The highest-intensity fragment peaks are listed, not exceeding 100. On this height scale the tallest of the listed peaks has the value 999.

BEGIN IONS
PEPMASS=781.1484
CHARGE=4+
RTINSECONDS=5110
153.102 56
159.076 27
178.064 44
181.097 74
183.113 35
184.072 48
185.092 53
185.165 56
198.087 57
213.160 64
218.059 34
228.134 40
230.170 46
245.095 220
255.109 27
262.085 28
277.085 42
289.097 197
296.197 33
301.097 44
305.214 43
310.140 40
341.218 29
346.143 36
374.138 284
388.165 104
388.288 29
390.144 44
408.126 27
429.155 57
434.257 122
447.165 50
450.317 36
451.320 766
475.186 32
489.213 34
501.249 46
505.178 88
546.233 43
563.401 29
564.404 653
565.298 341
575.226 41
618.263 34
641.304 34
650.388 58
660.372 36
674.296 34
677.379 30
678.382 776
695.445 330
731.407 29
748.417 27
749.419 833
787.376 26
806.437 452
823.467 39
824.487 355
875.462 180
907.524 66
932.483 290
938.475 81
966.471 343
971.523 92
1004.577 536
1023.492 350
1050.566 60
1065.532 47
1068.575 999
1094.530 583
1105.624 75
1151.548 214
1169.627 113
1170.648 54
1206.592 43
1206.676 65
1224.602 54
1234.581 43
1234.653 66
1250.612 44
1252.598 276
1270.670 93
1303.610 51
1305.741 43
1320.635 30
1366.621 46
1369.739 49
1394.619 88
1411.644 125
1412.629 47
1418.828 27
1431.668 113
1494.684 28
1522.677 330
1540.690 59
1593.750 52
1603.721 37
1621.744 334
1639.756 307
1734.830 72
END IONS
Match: [TMTpro]-EMLAGC[Carbamidomethyl]GAGTC[Carbamidomethyl]QVIVTTPM[Oxidation]EMLK[TMTpro] (firm)
PTMs: a TMTpro tag on the N-terminus, carbamidomethylation on C6, carbamidomethylation on C11, oxidation on M19 and a TMTpro tag on K23
Molecular formula: C119[13C]14H227N29[15N]4O41S5
Precursor error: -0.1 ppm
Matched intensity: 84%
Cleavages seen: 22 of 22
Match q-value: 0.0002
Protein: Mitochondrial glutamate carrier 1 (Slc25a22, A0A0G2K5L2)
Location: 106-128
Matched peaks:
159.08  GT internal
185.17  VI-CO internal
213.16  VI internal
218.06  GC[Carbamidomethyl] internal
228.13  QV internal
245.10  PM[Oxidation] internal
262.09  TC[Carbamidomethyl] internal
277.09  M[Oxidation]E internal
289.10  C[Carbamidomethyl]Q internal
305.21  tag ion
341.22  QVI internal
346.14  TPM[Oxidation] internal
374.14  PM[Oxidation]E internal
388.17  C[Carbamidomethyl]QV internal
390.14  TC[Carbamidomethyl]Q internal
408.13  M[Oxidation]EM internal
434.26  b1
447.17  GTC[Carbamidomethyl]Q internal
451.32  y1
475.19  TPM[Oxidation]E internal
489.21  TC[Carbamidomethyl]QV internal
501.25  C[Carbamidomethyl]QVI internal
505.18  PM[Oxidation]EM internal
564.40  y2
565.30  b2
618.26  PM[Oxidation]EML internal
650.39  a3
660.37  b3-H2O
678.38  b3
695.45  y3
731.41  b4-H2O
749.42  b4
806.44  b5
824.49  y4
907.52  y5-CH4SO
938.48  a6
966.47  b6
971.52  y5
1004.58  y6-CH4SO
1023.49  b7
1050.57  y6-H2O
1068.58  y6
1094.53  b8
1105.62  y7-CH4SO
1151.55  b9
1169.63  y7
1206.68  y8-CH4SO
1224.60  a10
1234.58  b10-H2O
1252.60  b10
1270.67  y8
1305.74  y9-CH4SO
1369.74  y9
1394.62  b11-H2O
1412.63  b11
1418.83  y10-CH4SO
1522.68  b12-H2O
1540.69  b12
1621.74  b13-H2O
1639.76  b13
1734.83  b14-H2O

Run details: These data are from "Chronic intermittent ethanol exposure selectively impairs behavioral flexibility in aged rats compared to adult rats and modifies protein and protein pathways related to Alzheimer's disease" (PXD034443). Sample origin: Rattus norvegicus. Digestion enzyme: trypsin. Acquired on Q Exactive HF.